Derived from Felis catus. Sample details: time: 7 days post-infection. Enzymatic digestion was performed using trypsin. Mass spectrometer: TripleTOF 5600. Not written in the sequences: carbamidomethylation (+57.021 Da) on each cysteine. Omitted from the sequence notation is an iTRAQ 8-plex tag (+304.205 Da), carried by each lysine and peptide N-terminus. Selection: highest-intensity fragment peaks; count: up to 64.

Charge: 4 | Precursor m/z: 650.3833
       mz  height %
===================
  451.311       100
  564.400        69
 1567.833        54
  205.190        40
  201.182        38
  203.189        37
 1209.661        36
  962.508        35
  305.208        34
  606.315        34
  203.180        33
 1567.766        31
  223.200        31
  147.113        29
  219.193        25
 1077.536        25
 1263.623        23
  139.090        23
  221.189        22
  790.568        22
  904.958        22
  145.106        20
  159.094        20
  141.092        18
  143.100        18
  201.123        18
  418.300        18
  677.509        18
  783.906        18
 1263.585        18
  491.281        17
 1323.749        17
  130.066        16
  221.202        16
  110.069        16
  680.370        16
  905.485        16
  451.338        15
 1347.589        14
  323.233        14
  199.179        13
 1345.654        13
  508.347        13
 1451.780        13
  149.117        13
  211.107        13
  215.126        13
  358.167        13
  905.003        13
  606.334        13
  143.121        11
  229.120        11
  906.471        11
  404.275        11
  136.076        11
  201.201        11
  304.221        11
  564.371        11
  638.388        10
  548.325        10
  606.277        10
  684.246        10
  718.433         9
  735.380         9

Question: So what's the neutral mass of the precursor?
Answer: Subtract 1.00728 from the m/z and multiply the result by 4: 2597.504 Da.

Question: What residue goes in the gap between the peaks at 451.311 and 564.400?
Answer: That is a gap of 113.089, so it matches leucine or isoleucine (L/I) (residue mass 113.084).

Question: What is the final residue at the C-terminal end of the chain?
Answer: Lysine (K).

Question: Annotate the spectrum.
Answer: 451.311 [y1 +K] | 564.400 [y2 +I] | 790.568 [y4 +IL] | 638.388 [y8++] | 606.315 [b2 +WD] | 548.325 [b4++ +GK] | 1323.749 [b6 +DL] | 1567.833 [b8 +ED] | 905.003 [b10++ +LQ] | 718.433 [int(GKDL)] | 159.094 [imm. W]

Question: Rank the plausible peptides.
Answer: WDGKDLEDLQILIK
Estimated confidence: near certain
Not ruled out: none found